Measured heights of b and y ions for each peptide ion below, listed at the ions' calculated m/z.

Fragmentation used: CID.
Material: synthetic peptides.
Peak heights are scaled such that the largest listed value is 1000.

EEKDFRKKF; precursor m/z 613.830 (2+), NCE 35
(933.479, 158) b7, (840.473, 263) y6, (725.446, 421) y5, (578.377, 53) y4, (549.309, 368) y8++,
(531.291, 1000) b8++, (502.214, 105) b4, (484.787, 579) y7++, (467.243, 105) b7++, (294.181, 105) y2

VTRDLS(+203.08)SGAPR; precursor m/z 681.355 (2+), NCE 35
(1187.590, 140) b10, (1090.537, 210) b9, (1019.500, 70) b8, (1005.485, 590) y8, (962.479, 30) b7,
(890.458, 1000) y7, (875.447, 70) b6, (777.374, 160) y6, (631.820, 250) y10++, (594.299, 20) b10++,
(585.336, 100) b5, (581.297, 340) y9++, (503.246, 20) y8++, (487.262, 70) y5, (472.251, 820) b4,
(438.227, 150) b6++, (400.230, 240) y4, (357.224, 220) b3, (343.209, 50) y3, (272.172, 190) y2,
(201.123, 20) b2

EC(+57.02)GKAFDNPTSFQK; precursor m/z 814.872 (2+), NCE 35
(1482.632, 59) b13, (1354.573, 59) b12, (1339.664, 177) y12, (1207.505, 118) b11, (1154.548, 1000) y10,
(1120.473, 59) b10, (1083.510, 706) y9, (936.442, 412) y8, (922.372, 177) b8, (821.415, 765) y7,
(808.329, 177) b7, (750.351, 529) y13++, (741.820, 59) b13++, (707.372, 706) y6, (693.302, 118) b6,
(670.336, 353) y12++, (610.320, 118) y5, (546.234, 59) b5, (510.216, 177) b9++, (509.272, 235) y4,
(475.197, 59) b4, (422.240, 118) y3

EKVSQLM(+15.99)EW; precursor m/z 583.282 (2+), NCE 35
(1036.513, 43) y8, (961.466, 478) b8, (908.418, 696) y7, (832.423, 326) b7, (809.350, 435) y6,
(722.318, 239) y5, (685.388, 283) b6, (594.259, 522) y4, (572.304, 478) b5, (518.760, 43) y8++,
(481.175, 1000) y3, (444.245, 152) b4, (416.715, 22) b7++, (357.213, 174) b3, (343.198, 43) b6++,
(334.140, 348) y2, (258.145, 65) b2, (222.626, 22) b4++, (205.097, 370) y1